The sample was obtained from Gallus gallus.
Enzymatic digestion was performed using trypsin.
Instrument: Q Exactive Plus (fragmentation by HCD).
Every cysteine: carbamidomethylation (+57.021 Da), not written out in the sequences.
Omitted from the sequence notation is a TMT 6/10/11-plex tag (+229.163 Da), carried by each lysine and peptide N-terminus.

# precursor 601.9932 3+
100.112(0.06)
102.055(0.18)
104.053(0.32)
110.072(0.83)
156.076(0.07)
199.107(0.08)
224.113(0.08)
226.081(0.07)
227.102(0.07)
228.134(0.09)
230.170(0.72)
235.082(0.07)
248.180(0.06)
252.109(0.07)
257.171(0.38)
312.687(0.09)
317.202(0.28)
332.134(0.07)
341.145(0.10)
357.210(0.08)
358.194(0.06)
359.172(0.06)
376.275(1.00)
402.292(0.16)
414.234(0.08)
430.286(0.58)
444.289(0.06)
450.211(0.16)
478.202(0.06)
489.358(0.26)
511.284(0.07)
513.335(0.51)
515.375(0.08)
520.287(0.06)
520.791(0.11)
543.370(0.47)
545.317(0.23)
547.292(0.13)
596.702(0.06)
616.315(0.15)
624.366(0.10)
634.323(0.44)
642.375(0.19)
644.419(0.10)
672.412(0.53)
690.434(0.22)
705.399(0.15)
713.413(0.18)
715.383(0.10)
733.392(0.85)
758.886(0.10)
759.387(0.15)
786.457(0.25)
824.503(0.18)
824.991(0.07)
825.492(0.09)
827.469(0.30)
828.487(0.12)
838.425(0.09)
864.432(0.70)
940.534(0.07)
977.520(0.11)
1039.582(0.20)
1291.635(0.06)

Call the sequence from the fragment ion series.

The uncharged mass of the precursor at m/z 601.9932 (3+) is 1802.958 Da.

y fragments, read from the C-terminus, starting with one water and one proton (19.018):
y1 376.275: +357.257 = K(+229.16)
y2 513.335: +137.060 = H
y3 642.375: +129.040 = E
y4 713.413: +71.038 = A
y6 940.534: +227.121 = perhaps A + R, or L/I + N, or Q + V (order unknown)
Going from the last y ion to the whole peptide (MH+): 863.43 = a gap of unknown composition

Stepping through the b ions from the N-terminus, beginning from a proton (1.007):
b 547.292: +546.285 = perhaps M + W, after taking off the terminal +229.16 (order unknown)
b 634.323: +87.031 = S
b 733.392: +99.069 = V
b 864.432: +131.040 = M
b 977.520: +113.088 = L/I
b 1291.635: +314.115 = a gap of unknown composition
From the last b ion to the whole peptide (MH+ - H2O): 494.32 = perhaps H + K(+229.16) (order unknown)

b 977.520 plus y 713.413 differs from the neutral mass plus two protons by 114.04 = N

Together the steps give [546.285 Da]SVMLNAEHK, with each open stretch written as its mass. L = Leu or Ile.

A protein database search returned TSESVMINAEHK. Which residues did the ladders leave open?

The gap of 546.285 is (tmt)-TSE, calculated 546.285.
Peptide mass: 1802.960 Da (calculated).

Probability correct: 0.98
Peak labels: {"102.06": "imm. E", "104.05": "imm. M", "110.07": "imm. H", "228.13": "int. IN", "230.17": "whole tag", "257.17": "y2 2+", "312.69": "y3-H2O 2+", "357.21": "y4 2+", "359.17": "int. MIN", "376.28": "y1", "414.23": "y5 2+", "513.34": "y2", "547.29": "b3", "616.32": "b4-H2O", "624.37": "y3-H2O", "634.32": "b4", "642.38": "y3", "705.40": "a5", "713.41": "y4", "715.38": "b5-H2O", "733.39": "b5", "864.43": "b6", "940.53": "y6", "977.52": "b7", "1291.64": "b10"}
Probable second peptide in the scan: SILENTPENHPDHSNLK, charge 4, m/z 601.57; its peaks: b2 430.29, y2 489.36, b3 543.37, b4 672.41, y4 690.43, b5 786.46